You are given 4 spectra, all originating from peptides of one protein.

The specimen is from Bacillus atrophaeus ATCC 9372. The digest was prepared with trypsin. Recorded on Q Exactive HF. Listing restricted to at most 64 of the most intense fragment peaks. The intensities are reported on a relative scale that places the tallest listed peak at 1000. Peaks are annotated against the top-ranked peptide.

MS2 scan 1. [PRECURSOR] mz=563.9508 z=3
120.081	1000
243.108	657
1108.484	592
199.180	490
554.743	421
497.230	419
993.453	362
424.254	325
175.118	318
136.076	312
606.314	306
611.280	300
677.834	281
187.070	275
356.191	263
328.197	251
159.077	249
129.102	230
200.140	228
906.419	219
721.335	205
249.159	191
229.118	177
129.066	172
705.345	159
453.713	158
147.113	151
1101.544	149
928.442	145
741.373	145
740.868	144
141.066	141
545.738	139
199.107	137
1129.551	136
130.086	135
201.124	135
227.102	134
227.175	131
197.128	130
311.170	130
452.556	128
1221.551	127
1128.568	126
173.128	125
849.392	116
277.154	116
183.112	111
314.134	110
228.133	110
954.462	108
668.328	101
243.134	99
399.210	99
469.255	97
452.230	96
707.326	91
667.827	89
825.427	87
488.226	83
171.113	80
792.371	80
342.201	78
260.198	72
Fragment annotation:
- y1+, 175.118
- y3+, 469.255
- y4+, 606.314
- y5+, 721.335
- y6+, 792.371
- y7+, 849.392
- y8+, 906.419
- y8++, 453.713
- y9+, 993.453
- y9++, 497.230
- y10+, 1108.484
- y10++, 554.743
- y11+, 1221.551
- y11++, 611.280
- y12++, 667.827
- b2+, 129.066
- b3+, 243.108
- b4+, 356.191
- y3-NH3+, 452.230
- y9-H2O++, 488.226
- y10-H2O++, 545.738
- a4+, 328.197
- int AD-CO, 159.077
- int AD, 187.070
- int LI-CO, 199.180
- int NL-CO, 200.140
- int ID-CO, 201.124
- int LI, 227.175
- int NL, 228.133
- int ID, 229.118
- int IID, 342.201
- imm(F), 120.081
- y12++ isotope, 668.328
Possible identities:
1) GANLIIDSGGADHFFR	0.99

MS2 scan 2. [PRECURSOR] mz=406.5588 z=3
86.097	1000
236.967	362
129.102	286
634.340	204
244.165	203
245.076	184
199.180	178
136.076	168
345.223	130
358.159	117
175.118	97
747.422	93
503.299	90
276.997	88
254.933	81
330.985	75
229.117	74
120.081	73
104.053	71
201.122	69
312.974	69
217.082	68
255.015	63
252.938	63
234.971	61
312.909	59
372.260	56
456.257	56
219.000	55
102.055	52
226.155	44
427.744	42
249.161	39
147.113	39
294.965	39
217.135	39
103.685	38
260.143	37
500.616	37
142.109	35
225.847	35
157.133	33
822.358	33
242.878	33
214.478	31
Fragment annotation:
- y1+, 147.113
- y2+, 244.165
- y3+, 372.260
- y4+, 503.299
- y5+, 634.340
- y6+, 747.422
- y1-H2O+, 129.102
- y2-H2O+, 226.155
- a2+, 199.180
- int LD-CO, 201.122
- int DE-CO, 217.082
- int LD, 229.117
- int DE, 245.076
- int MK, 260.143
- int LDE, 358.159
- imm(L/I), 86.097
- imm(E), 102.055
- imm(M), 104.053
Possible identities:
1) LLDEIMMKPK	0.98

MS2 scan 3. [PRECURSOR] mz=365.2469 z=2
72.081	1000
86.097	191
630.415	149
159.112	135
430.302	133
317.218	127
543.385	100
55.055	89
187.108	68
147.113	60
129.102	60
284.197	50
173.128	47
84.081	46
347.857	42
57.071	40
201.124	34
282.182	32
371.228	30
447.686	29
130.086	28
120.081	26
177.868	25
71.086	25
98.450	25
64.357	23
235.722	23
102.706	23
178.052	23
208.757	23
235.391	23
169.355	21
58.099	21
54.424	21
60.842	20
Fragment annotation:
- y1+, 147.113
- y3+, 317.218
- y4+, 430.302
- y5+, 543.385
- y6+, 630.415
- b2+, 187.108
- y1-H2O+, 129.102
- y1-NH3+, 130.086
- b3-H2O+, 282.182
- a2+, 159.112
- int SL-CO, 173.128
- int SL, 201.124
- int LLG, 284.197
- int SLLG, 371.228
- imm(V), 72.081
- imm(K-NH3), 84.081
- imm(L/I), 86.097
Possible identities:
1) VSLLGLK	0.99

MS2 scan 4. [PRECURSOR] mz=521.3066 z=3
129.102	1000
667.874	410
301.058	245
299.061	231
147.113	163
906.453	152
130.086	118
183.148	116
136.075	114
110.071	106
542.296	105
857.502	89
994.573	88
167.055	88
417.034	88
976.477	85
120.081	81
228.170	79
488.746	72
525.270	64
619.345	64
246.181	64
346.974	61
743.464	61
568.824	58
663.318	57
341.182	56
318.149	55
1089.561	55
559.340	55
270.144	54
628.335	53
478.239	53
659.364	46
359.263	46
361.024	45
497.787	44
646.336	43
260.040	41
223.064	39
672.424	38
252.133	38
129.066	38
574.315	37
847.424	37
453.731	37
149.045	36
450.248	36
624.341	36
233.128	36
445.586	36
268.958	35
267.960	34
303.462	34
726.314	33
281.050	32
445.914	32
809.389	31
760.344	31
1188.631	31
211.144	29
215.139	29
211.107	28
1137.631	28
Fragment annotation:
- y1+, 147.113
- y2+, 246.181
- y3+, 359.263
- y5+, 559.340
- y6+, 672.424
- y7+, 743.464
- y8+, 857.502
- y9+, 994.573
- y9++, 497.787
- y11++, 568.824
- y12++, 619.345
- y13++, 667.874
- y13+++, 445.586
- b2+, 228.170
- y1-H2O+, 129.102
- y1-NH3+, 130.086
- y13-NH3++, 659.364
- b2-NH3+, 211.144
- int PTA-H2O, 252.133
- int PTA, 270.144
- int PTAA, 341.182
- int PTAAH, 478.239
- imm(H), 110.071
Possible identities:
1) KVPTAAHNAIAELVK	0.99

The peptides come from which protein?
SIR2-like domain-containing protein (BATR1942_18100, A0ABM5M326).

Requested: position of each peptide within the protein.
KVPTAAHNAIAELVK (106-120), GANLIIDSGGADHFFR (256-271), VSLLGLK (390-396), LLDEIMMKPK (419-428).

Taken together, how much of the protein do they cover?
48 of 584 residues (8%).